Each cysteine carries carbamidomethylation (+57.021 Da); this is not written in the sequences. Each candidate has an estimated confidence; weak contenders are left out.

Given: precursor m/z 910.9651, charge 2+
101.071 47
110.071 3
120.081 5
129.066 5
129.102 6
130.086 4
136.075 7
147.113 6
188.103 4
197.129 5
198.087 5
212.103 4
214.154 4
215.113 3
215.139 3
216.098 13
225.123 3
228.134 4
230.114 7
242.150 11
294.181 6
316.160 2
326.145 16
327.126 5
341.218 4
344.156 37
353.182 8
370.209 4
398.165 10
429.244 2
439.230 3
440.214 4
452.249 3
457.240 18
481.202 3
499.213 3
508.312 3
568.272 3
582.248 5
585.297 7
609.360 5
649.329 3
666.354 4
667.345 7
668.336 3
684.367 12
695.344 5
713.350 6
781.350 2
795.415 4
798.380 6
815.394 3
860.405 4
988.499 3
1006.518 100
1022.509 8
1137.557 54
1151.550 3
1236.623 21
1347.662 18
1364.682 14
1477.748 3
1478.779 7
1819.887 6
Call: NTQIQVMPGGGETTLFK (secure)
Modifications: none | Elemental formula: C79H129N21O26S | Intensity explained: 84% | Bonds covered: 11 of 16 | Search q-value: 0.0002 | Taxon: Danio rerio | Precursor neutral mass: 1819.916 Da
Matched peaks:
101.071	Imm-Q
120.081	Imm-F
129.102	y1-H2O
130.086	y1-NH3
147.113	y1
188.103	a2
197.129	internal TL-H2O
198.087	b2-H2O
212.103	internal PGG
214.154	internal QI-CO
215.139	internal TL
216.098	b2
228.134	internal QV
230.114	internal TQ
242.150	internal QI
294.181	y2
316.160	a3
326.145	b3-H2O
327.126	b3-NH3
341.218	internal IQV
344.156	b3
370.209	internal QIQ
398.165	internal PGGGE
429.244	a4
439.230	b4-H2O
440.214	b4-NH3
457.240	b4
499.213	internal PGGGET
508.312	y4
568.272	b5-NH3
585.297	b5
609.360	y5
666.354	b6-H2O
667.345	b6-NH3
684.367	b6
795.415	y7
798.380	b7-NH3
988.499	y10-H2O
1006.518	y10
1137.557	y11
1236.623	y12
1347.662	y13-NH3
1364.682	y13

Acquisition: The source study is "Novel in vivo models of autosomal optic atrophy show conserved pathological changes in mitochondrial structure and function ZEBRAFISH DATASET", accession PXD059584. The sample was sourced from Danio rerio. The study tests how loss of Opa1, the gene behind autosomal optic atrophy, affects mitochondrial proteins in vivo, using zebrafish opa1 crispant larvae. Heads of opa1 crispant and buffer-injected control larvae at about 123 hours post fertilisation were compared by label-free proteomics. Sample conditions: material: larval heads. Proteins were proteolysed with trypsin. Spectrometer: Q Exactive. Note that fragments of known charge are reported as if singly charged.